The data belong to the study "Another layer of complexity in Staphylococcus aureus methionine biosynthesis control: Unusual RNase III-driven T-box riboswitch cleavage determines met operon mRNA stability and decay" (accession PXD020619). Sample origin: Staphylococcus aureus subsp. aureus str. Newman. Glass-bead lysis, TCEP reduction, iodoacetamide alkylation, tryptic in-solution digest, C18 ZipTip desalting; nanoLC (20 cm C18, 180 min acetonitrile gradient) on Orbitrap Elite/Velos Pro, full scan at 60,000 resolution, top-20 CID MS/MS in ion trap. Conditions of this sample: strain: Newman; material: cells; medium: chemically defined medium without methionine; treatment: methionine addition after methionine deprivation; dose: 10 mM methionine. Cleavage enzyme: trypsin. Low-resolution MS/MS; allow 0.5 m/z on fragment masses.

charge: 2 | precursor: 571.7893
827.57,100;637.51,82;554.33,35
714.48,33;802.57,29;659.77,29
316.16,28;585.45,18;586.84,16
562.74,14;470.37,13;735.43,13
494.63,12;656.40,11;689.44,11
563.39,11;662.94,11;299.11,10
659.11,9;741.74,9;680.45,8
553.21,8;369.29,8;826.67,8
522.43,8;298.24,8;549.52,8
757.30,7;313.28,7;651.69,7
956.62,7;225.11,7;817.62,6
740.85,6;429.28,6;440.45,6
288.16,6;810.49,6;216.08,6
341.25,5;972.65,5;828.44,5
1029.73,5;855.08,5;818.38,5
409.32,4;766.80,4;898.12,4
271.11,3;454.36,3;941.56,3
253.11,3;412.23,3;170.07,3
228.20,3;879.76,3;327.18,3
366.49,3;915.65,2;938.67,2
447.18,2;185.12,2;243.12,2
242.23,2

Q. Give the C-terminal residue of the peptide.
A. Arginine, R.

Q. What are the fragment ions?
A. 185.12 -> y(1) | 369.29 -> y(3) | 470.37 -> y(4) | 585.45 -> y(5) | 714.48 -> y(6) | 827.57 -> y(7) | 956.62 -> y(8) | 316.16 -> b(2) | 429.28 -> b(3) | 810.49 -> y(7)-NH3 | 288.16 -> a(2) | 298.24 -> b(2)-H2O or y(2) | 562.74 -> parent-H2O(2+) | 828.44 -> y(7) iso1

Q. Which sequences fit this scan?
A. WELEDTALR[+10.0083], 99%

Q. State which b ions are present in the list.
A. b2 and b3.

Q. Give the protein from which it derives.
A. GTP pyrophosphokinase (relA, P0A0F0), residues 192 to 200 (not unique: other genes encoding it, 11).

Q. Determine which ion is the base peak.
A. Assignment for m/z 827.57: y(7), i.e. the last 7 residues (LEDTALR), charge 1+.

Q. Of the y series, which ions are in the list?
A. y1, y3, y4, y5, y6, y7 and y8.